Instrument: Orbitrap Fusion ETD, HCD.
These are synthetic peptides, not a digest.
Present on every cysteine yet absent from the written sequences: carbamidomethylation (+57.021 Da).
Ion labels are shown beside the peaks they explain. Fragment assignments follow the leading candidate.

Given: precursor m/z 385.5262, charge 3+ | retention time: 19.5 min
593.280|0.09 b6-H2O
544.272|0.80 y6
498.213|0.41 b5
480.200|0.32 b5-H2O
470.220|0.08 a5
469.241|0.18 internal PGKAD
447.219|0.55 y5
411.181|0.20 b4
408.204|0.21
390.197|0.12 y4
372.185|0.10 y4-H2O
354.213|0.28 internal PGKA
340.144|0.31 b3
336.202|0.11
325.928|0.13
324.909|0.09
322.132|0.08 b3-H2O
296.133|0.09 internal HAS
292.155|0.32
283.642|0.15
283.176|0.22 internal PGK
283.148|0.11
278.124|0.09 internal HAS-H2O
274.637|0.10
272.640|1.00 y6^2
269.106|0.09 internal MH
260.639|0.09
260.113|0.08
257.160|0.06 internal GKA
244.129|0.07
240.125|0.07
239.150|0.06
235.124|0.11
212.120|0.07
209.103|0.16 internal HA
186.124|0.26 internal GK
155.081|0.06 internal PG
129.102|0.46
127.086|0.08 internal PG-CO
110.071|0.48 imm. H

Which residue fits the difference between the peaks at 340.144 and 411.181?
That is a gap of 71.037, so it matches alanine (A) (residue mass 71.037).

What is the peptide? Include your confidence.
1. AMHASLPGKADG: high

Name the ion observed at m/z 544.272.
The signal at m/z 544.272 is annotated y6: the last 6 residues (PGKADG), charge 1+.

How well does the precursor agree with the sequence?
The theoretical value, m/z 385.5256, yields a relative error of +1.5 ppm.

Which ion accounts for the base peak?
Peak at m/z 272.640, assigned y6^2: the last 6 residues (PGKADG), charge 2+.

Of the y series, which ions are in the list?
y4, y5 and y6.